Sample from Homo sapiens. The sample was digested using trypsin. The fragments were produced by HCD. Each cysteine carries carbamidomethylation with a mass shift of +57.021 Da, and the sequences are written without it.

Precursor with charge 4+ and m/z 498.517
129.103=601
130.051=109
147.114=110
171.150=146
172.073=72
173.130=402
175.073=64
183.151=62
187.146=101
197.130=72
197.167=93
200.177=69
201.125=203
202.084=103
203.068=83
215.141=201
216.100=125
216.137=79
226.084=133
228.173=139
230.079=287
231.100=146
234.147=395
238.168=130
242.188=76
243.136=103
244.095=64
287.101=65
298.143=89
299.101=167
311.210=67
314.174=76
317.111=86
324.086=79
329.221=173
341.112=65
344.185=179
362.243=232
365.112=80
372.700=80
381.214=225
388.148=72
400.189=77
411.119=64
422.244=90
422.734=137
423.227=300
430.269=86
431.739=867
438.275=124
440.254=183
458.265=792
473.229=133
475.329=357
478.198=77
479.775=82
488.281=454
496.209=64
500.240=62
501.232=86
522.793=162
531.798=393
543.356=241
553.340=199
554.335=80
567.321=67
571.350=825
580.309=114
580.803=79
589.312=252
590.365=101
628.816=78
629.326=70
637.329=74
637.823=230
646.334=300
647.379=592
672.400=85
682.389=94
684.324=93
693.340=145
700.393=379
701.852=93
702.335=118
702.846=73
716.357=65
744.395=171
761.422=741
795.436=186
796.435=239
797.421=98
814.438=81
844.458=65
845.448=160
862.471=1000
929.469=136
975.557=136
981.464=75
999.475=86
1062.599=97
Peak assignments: y1 +K at 147.114, y2 +S at 234.147, y3 +K at 362.243, y4 +L at 475.329, y4(2+) at 238.168, y6 +GD at 647.379, y7 +N at 761.422, y7(2+) at 381.214, y8 +T at 862.471, y8(2+) at 431.739, y9 +L at 975.557, y9(2+) at 488.281, y10(2+) +S at 531.798, y11(2+) +D at 589.312, y12(2+) +N at 646.334, b2 +KV at 228.173, b3 +T at 329.221, b4 +E at 458.265, b5 +L at 571.350, b6 +E at 700.393, b7 +N at 814.438, b8 +D at 929.469, y1-H2O at 129.103, y2-H2O at 216.137, y7-NH3 at 744.395, y7-NH3(2+) at 372.700, y8-H2O at 844.458, y8-NH3 at 845.448, y8-H2O(2+) at 422.734, y8-NH3(2+) at 423.227, y10-H2O(2+) at 522.793, y11-H2O(2+) at 580.309, y11-NH3(2+) at 580.803, y12-H2O(2+) at 637.329, y12-NH3(2+) at 637.823, y13-H2O(2+) at 701.852, y13-NH3(2+) at 702.335, b3-H2O at 311.210, b4-H2O at 440.254, b5-H2O at 553.340, b6-H2O at 682.389, b7-H2O at 796.435, b9-NH3 at 999.475, b9-NH3(2+) at 500.240, a2 at 200.177, a4 at 430.269, a5 at 543.356, a6 at 672.400, NG internal at 172.073, VT-CO internal at 173.130, DS-CO internal at 175.073, LT-CO internal at 187.146, LT-H2O internal at 197.130, VT internal at 201.125, ND-CO internal at 202.084, DS internal at 203.068, LT internal at 215.141, TN internal at 216.100, EN-H2O internal at 226.084, ND internal at 230.079, TE internal at 231.100, LK internal at 242.188, EL internal at 243.136, EN internal at 244.095, NGD internal at 287.101, NDS-H2O internal at 299.101, NDS internal at 317.111, TEL internal at 344.185, TNGD internal at 388.148, NGDL internal at 400.189, TELE internal at 473.229
Peptide matches:
- KVTELENDSLTNGDLKSK (confidence 99%)
PTMs: none
Calculated mass: 1990.0219 Da
Backbone bonds with an ion: 15 of 17
Source protein: Rab11 family-interacting protein 4 (RAB11FIP4, Q86YS3)
Position in protein: 350-367
Organism: Homo sapiens
Order not fixed by the main ion series: K1-V2, G13-D14